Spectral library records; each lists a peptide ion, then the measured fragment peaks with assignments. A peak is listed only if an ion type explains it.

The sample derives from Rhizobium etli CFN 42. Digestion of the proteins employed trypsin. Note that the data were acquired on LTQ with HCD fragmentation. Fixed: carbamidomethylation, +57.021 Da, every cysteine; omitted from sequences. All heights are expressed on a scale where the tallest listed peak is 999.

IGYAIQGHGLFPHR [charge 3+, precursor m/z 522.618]
110.072 ... 126 (immonium H)
120.081 ... 86 (immonium F)
136.076 ... 584 (immonium Y)
143.119 ... 108 (a2)
157.134 ... 161 (internal AI-CO)
171.114 ... 232 (b2)
175.120 ... 370 (y1)
185.129 ... 83 (internal AI)
193.098 ... 95 (internal GY-CO)
207.114 ... 92 (internal YA-CO)
221.093 ... 94 (internal GY)
235.109 ... 94 (internal YA)
292.130 ... 349 (internal GYA)
334.177 ... 111 (b3)
405.215 ... 97 (b4)
409.233 ... 472 (y3)
432.237 ... 148 (y7++)
460.748 ... 97 (y8++)
516.267 ... 177 (y9-NH3++)
524.778 ... 202 (y9++)
556.302 ... 197 (y4)
581.320 ... 378 (y10++)
616.839 ... 496 (y11++)
698.369 ... 408 (y12++)
726.407 ... 414 (y6)
726.882 ... 999 (y13++)
863.467 ... 209 (y7)
920.489 ... 487 (y8)
1048.548 ... 372 (y9)
Assignment confidence: 0.99

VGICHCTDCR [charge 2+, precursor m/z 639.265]
110.072 ... 45 (immonium H)
133.044 ... 88 (immonium C(cam))
157.098 ... 32 (b2)
175.120 ... 59 (y1)
270.102 ... 21 (internal CH-CO)
270.183 ... 55 (b3)
274.124 ... 13 (internal IC)
298.098 ... 99 (internal CH)
318.123 ... 32 (y2-NH3)
331.145 ... 23 (internal GIC)
335.151 ... 999 (y2)
402.219 ... 30 (a4)
424.663 ... 153 (y6++)
430.214 ... 44 (b4)
450.180 ... 42 (y3)
458.130 ... 19 (internal CHC)
468.203 ... 18 (internal GICH)
495.673 ... 67 (y7-H2O++)
496.166 ... 60 (y7-NH3++)
504.678 ... 404 (y7++)
514.174 ... 69 (internal HCTD)
539.279 ... 74 (a5)
551.227 ... 136 (y4)
561.220 ... 133 (y8++)
567.273 ... 101 (b5)
580.726 ... 14 (y9-H2O++)
589.731 ... 361 (y9++)
630.260 ... 44 (parent-H2O++)
694.232 ... 19 (y5-NH3)
699.313 ... 18 (a6)
711.258 ... 429 (y5)
727.304 ... 49 (b6)
831.296 ... 16 (y6-NH3)
848.317 ... 507 (y6)
925.371 ... 29 (b8-H2O)
943.380 ... 371 (b8)
991.323 ... 41 (y7-NH3)
1008.349 ... 388 (y7)
1103.412 ... 17 (b9)
1121.427 ... 42 (y8)
1178.454 ... 34 (y9)
Assignment confidence: 0.99

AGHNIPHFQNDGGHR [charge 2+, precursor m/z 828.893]
110.072 ... 45 (immonium H)
175.120 ... 48 (y1)
248.114 ... 21 (b3-H2O)
252.110 ... 73 (internal HN)
266.126 ... 81 (b3)
352.175 ... 43 (y3-NH3)
362.158 ... 21 (b4-H2O)
365.195 ... 31 (internal HNI)
380.169 ... 334 (b4)
426.223 ... 161 (y4)
465.258 ... 154 (a5)
475.244 ... 35 (b5-H2O)
476.227 ... 23 (b5-NH3)
493.254 ... 300 (b5)
582.772 ... 47 (y10++)
655.293 ... 11 (y6)
727.369 ... 15 (b7)
739.317 ... 29 (internal PHFQND)
764.866 ... 45 (y13++)
783.352 ... 41 (y7)
793.371 ... 12 (y14++)
819.887 ... 24 (parent-H2O++)
820.383 ... 86 (parent-NH3++)
930.421 ... 63 (y8)
1067.480 ... 44 (y9)
1146.524 ... 24 (y10-H2O)
1147.513 ... 58 (y10-NH3)
1164.533 ... 999 (y10)
1231.564 ... 41 (b11)
1277.619 ... 65 (y11)
1391.663 ... 55 (y12)
1482.671 ... 10 (b14)
Assignment confidence: 0.99

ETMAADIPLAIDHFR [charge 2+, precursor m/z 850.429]
120.081 ... 24 (immonium F)
175.120 ... 44 (y1)
203.086 ... 17 (internal MA)
203.103 ... 13 (a2)
213.088 ... 62 (b2-H2O)
231.099 ... 44 (b2)
233.097 ... 11 (internal TM)
258.110 ... 46 (internal AAD)
274.123 ... 13 (internal MAA)
304.134 ... 17 (internal TMA)
322.189 ... 18 (y2)
344.129 ... 145 (b3-H2O)
362.140 ... 52 (b3)
371.194 ... 11 (internal AADI)
389.151 ... 76 (internal MAAD)
415.166 ... 101 (b4-H2O)
433.177 ... 43 (b4)
459.248 ... 157 (y3)
484.772 ... 49 (y8++)
486.204 ... 59 (b5-H2O)
504.214 ... 23 (b5)
541.314 ... 12 (y9++)
574.276 ... 54 (y4)
601.232 ... 54 (b6-H2O)
619.242 ... 81 (b6)
687.362 ... 38 (y5)
714.316 ... 20 (b7-H2O)
732.327 ... 14 (b7)
758.398 ... 54 (y6)
871.483 ... 38 (y7)
950.524 ... 27 (y8-H2O)
951.512 ... 47 (y8-NH3)
968.535 ... 999 (y8)
1081.620 ... 143 (y9)
1196.648 ... 194 (y10)
1267.686 ... 159 (y11)
1338.723 ... 91 (y12)
1469.766 ... 19 (y13)
Assignment confidence: 0.99

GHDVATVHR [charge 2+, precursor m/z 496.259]
110.072 ... 74 (immonium H)
167.094 ... 225 (a2)
173.093 ... 16 (internal AT)
175.120 ... 188 (y1)
195.089 ... 706 (b2)
253.094 ... 38 (internal HD)
292.105 ... 112 (b3-H2O)
295.152 ... 26 (y2-NH3)
310.116 ... 406 (b3)
312.179 ... 51 (y2)
381.190 ... 52 (a4)
409.185 ... 89 (b4)
411.248 ... 46 (y3)
467.748 ... 116 (y8++)
480.223 ... 47 (b5)
487.250 ... 30 (parent-H2O++)
512.296 ... 138 (y4)
563.259 ... 14 (b6-H2O)
566.307 ... 15 (y5-NH3)
581.271 ... 19 (b6)
583.333 ... 393 (y5)
662.328 ... 26 (b7-H2O)
665.378 ... 18 (y6-NH3)
680.339 ... 12 (b7)
682.402 ... 406 (y6)
779.419 ... 31 (y7-H2O)
780.405 ... 50 (y7-NH3)
797.430 ... 999 (y7)
817.397 ... 12 (b8)
Assignment confidence: 0.99